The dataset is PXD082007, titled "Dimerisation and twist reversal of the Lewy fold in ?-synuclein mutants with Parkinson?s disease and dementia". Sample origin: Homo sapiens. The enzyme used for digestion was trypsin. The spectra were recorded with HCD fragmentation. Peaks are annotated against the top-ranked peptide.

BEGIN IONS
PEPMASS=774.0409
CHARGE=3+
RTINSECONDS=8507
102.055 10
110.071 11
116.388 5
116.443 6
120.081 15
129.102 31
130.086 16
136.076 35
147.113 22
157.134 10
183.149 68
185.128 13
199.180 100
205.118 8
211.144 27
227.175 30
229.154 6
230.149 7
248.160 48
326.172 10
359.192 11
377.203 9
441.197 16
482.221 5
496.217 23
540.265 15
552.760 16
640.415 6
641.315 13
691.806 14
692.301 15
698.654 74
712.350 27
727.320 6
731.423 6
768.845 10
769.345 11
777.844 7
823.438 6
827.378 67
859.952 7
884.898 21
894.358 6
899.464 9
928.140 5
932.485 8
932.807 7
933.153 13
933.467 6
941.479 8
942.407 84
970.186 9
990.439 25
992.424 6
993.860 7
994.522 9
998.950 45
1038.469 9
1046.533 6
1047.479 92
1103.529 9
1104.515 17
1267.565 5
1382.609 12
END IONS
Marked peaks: 147.11 -> y1, 248.16 -> y2, 377.20 -> y3, 540.27 -> y4, 641.32 -> y5, 712.35 -> y6, 827.38 -> y7, 990.44 -> y8, 1103.53 -> y9, 884.90 -> y14(2+), 942.41 -> y15(2+), 998.95 -> y16(2+), 1047.48 -> y17(2+), 698.65 -> y17(3+), 227.18 -> b2, 129.10 -> y1-H2O, 130.09 -> y1-NH3, 230.15 -> y2-H2O, 359.19 -> y3-H2O, 1038.47 -> y17-H2O(2+), 199.18 -> a2, 157.13 -> AL-CO internal, 183.15 -> LP-CO internal, 185.13 -> AL internal, 211.14 -> LP internal, 326.17 -> PLN(deam) internal, 441.20 -> PLN(deam)D internal, 102.06 -> Imm-E, 136.08 -> Imm-Y
Candidates:
#1 LLPLN(deam)DC(cam)RYALYDATYETK	firm
Modifications: deamidation on N5 and carbamidomethylation on C7
Elemental formula: C104H158N24O34S
Backbone bonds with an ion: 13 of 18
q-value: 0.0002
Source protein: Cofilin-2 (CFL2, Q9Y281)
Residues: 74-92
Observed mass: 2319.101 Da